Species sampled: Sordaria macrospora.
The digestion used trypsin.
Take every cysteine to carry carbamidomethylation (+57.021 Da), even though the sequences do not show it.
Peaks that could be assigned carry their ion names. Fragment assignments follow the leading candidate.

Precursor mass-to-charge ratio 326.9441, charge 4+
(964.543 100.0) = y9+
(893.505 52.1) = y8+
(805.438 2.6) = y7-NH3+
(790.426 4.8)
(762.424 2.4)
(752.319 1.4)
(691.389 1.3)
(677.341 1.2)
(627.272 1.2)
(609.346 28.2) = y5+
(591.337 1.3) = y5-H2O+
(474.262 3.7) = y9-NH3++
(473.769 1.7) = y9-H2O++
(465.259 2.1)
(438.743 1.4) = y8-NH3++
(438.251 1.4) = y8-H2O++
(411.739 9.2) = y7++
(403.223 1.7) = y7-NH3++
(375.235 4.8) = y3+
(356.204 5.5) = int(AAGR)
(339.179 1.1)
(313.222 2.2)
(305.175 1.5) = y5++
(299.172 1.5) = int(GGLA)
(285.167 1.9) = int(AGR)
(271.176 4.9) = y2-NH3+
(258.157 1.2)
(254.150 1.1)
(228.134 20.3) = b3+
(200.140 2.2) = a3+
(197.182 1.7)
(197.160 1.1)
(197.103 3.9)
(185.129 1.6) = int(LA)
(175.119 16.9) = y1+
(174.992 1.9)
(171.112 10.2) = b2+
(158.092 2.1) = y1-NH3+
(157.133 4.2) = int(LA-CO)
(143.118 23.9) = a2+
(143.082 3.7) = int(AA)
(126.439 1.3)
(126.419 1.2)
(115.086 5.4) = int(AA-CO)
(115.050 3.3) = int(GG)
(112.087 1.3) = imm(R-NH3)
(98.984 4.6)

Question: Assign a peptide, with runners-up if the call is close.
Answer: LGGLAAGRPHSLR, 99%